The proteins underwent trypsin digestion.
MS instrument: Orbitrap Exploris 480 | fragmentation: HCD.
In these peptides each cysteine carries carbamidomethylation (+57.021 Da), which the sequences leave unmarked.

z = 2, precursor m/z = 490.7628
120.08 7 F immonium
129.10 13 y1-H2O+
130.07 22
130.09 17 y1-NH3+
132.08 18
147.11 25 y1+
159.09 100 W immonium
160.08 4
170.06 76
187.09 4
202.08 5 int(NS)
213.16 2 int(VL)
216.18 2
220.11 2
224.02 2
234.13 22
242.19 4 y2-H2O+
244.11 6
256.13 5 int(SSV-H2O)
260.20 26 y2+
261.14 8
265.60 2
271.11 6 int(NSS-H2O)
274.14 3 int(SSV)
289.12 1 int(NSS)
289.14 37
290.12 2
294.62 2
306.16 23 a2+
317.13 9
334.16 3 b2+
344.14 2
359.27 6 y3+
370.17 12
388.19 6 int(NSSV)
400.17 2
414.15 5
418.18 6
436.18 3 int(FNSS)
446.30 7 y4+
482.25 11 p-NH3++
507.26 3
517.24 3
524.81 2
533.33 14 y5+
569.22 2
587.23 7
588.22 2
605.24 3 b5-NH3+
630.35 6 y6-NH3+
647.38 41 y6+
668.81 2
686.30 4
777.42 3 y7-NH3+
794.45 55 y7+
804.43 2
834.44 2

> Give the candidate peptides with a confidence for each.
#1 WFNSSVLK [confident]

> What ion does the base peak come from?
It is W immonium at m/z 159.09: the immonium ion of tryptophan.

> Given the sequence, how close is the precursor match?
Calculated m/z 490.7636 implies an error of -1.7 ppm.